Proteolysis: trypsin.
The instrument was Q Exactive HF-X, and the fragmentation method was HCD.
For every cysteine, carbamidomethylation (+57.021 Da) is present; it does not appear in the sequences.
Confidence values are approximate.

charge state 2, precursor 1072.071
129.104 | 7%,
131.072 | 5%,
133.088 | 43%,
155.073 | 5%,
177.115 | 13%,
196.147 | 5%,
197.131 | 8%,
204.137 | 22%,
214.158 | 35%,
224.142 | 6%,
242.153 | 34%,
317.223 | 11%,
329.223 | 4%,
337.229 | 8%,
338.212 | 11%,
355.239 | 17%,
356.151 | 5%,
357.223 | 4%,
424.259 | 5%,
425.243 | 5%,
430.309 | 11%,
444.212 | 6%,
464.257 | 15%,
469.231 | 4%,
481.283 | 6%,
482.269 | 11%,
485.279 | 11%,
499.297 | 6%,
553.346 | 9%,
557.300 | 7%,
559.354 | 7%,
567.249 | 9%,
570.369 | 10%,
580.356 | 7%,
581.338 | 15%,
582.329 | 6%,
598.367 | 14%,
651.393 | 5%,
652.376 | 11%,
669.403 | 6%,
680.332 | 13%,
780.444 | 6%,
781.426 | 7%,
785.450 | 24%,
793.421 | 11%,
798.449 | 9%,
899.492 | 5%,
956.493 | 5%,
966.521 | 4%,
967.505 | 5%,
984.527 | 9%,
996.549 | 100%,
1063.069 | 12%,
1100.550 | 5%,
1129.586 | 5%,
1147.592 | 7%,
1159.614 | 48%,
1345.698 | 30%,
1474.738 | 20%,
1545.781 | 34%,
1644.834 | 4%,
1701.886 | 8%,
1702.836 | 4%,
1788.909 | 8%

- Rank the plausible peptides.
  - QILSGVAEWYPNPEELIGK (99%)

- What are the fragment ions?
  129.104	y1-H2O
204.137	y2
214.158	a2
224.142	b2-H2O
242.153	b2
317.223	y3
337.229	b3-H2O
338.212	b3-NH3
355.239	b3
356.151	int PEE
424.259	b4-H2O
425.243	b4-NH3
430.309	y4
481.283	b5-H2O
482.269	b5-NH3
499.297	b5
559.354	y5
567.249	int PNPEE
570.369	a6
580.356	b6-H2O
581.338	b6-NH3
598.367	b6
651.393	b7-H2O
652.376	b7-NH3
669.403	b7
680.332	int PNPEEL
780.444	b8-H2O
781.426	b8-NH3
785.450	y7
798.449	b8
899.492	y8
966.521	b9-H2O
967.505	b9-NH3
984.527	b9
996.549	y9
1063.069	p-H2O^2
1129.586	b10-H2O
1147.592	b10
1159.614	y10
1345.698	y11
1474.738	y12
1545.781	y13
1644.834	y14
1701.886	y15
1788.909	y16

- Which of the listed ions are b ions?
  b2, b3, b5, b6, b7, b8, b9 and b10.